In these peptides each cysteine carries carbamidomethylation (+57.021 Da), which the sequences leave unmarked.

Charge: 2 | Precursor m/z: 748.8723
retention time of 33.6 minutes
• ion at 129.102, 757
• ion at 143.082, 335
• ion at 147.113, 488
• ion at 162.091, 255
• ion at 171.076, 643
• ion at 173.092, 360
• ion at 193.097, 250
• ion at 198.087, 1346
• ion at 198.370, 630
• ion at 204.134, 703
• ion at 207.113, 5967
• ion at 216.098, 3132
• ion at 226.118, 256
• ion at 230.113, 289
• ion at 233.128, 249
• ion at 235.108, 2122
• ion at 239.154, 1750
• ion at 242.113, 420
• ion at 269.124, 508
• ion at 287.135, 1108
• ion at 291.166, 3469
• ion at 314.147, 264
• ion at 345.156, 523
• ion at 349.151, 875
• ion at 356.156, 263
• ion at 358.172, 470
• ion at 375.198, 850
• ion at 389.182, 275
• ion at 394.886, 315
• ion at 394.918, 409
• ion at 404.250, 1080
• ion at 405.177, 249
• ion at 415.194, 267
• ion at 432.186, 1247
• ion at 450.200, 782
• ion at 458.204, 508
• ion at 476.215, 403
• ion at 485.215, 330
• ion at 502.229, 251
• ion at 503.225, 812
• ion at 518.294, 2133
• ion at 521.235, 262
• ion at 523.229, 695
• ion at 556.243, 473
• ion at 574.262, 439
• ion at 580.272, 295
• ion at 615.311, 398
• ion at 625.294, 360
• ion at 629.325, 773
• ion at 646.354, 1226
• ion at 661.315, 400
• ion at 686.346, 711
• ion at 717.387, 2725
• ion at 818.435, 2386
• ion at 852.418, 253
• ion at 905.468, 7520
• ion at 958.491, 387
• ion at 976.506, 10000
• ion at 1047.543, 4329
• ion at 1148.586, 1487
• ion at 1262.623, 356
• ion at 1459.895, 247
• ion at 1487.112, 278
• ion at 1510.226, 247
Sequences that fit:
1. SFNTAASTAQNISGK, probability 0.99
Chemical formula: C62H101N19O24 | Explained intensity: 82% | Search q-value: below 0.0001 | Organism: Schistosoma mansoni | Observed mass: 1495.730 Da
Peaks accounted for: 976.506 [y10] | 905.468 [y9] | 207.113 [a2] | 1047.543 [y11] | 291.166 [y3] | 216.098 [int NT] | 717.387 [y7] | 818.435 [y8] | 518.294 [y5] | 235.108 [b2] | 1148.586 [y12] | 198.087 [int NT-H2O] | 432.186 [b4-H2O] | 646.354 [y6] | 287.135 [int NTA] | 404.250 [y4] | 349.151 [b3] | 503.225 [b5-H2O] | 450.200 [b4] | 629.325 [y6-NH3] | 129.102 [y1-H2O] | 204.134 [y2] | 269.124 [int NTA-H2O] | 147.113 [y1] | 358.172 [int NTAA] | 574.262 [b6-H2O] | 958.491 [y10-H2O] | 173.092 [int TA] | 1262.623 [y13] | 143.082 [int AA] | 230.113 [int AAS] | 415.194 [int TAQN] | 314.147 [int AQN] | 521.235 [b5]

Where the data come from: The sample originates from Schistosoma mansoni. Sample details: material: esophageal fragment; time: adult, 45 days after mouse infection. The digesting enzyme was trypsin.